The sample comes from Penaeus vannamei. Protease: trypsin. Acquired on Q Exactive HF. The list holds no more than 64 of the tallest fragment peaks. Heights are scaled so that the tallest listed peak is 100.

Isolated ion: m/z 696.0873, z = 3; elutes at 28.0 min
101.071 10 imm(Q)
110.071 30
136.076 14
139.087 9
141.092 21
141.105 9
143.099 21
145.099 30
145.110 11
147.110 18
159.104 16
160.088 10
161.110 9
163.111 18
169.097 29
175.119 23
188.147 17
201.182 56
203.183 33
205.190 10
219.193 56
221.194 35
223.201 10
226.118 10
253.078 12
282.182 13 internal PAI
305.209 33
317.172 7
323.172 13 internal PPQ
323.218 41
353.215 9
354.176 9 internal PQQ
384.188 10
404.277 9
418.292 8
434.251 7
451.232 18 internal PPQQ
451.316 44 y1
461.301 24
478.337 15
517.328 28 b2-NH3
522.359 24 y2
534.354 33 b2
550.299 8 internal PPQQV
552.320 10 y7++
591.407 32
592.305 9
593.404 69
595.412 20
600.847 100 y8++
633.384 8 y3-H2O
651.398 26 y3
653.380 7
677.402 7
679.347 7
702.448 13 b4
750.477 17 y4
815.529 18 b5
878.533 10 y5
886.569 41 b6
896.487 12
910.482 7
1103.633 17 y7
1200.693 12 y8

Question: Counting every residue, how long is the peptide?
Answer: Number of residues: 14.

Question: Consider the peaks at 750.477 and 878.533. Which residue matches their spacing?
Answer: gap=128.056; residue=glutamine (Q); residue mass=128.059

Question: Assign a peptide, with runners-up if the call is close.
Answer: TK(+304.21)PAIAPPQQVEAK(+304.21) (almost certain, 99%)

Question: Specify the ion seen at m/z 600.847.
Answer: The signal at m/z 600.847 is annotated y8++: the last 8 residues (PPQQVEAK), charge 2+.

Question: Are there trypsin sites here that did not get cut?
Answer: Count: 0.

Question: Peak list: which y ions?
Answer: y1, y2, y3, y4, y5, y7 and y8.

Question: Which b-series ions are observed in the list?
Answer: b2, b4, b5 and b6.